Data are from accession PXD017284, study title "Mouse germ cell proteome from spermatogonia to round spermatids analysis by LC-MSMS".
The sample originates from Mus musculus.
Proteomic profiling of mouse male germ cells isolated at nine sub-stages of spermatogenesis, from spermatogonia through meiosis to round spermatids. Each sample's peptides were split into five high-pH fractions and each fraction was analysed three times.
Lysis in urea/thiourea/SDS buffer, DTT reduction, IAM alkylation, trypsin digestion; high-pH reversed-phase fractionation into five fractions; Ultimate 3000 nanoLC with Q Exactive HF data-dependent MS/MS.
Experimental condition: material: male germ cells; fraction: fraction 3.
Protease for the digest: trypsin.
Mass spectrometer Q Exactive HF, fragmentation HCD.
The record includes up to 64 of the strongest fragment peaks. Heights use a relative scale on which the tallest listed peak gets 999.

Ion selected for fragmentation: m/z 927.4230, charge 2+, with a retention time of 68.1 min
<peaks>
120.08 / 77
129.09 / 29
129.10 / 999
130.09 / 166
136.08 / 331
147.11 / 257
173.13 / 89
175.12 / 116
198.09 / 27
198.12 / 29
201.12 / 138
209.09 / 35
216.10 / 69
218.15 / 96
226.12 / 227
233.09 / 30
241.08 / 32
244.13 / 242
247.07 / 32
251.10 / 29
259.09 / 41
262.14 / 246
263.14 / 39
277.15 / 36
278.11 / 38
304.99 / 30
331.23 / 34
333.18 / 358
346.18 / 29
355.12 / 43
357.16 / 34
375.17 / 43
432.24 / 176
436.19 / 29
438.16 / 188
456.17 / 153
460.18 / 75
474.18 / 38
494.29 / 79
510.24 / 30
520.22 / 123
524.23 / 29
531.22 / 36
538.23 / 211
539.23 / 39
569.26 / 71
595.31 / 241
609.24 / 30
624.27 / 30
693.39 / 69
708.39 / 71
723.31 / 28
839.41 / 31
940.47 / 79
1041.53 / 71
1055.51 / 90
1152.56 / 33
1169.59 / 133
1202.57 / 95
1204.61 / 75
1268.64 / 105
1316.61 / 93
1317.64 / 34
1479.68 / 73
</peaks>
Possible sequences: {"MDKYNFDTMIYVADK": "99%"}
Calculated monoisotopic mass: 1852.8376 Da
Share of listed intensity explained: 63%
Cleavages seen: 12 of 14
From protein: Probable arginine--tRNA ligase, mitochondrial (Rars2, Q3U186)
Location: 334-348
Species: Mus musculus
Neutral mass: 1852.831 Da
Residues the ladder does not order: M1-D2, T8-M9
Identified fragments:
120.08  imm(F)
129.10  y1-H2O
130.09  y1-NH3
136.08  imm(Y)
147.11  y1
233.09  int. TM
244.13  y2-H2O
247.07  b2
262.14  y2
263.14  int. YV
277.15  int. IY
278.11  int. YN
333.18  y3
346.18  int. TMI
357.16  b3-H2O
375.17  b3
432.24  y4
510.24  a4
520.22  b4-H2O
538.23  b4
595.31  y5
708.39  y6
940.47  y8
1055.51  y9
1202.57  y10
1316.61  y11
1479.68  y12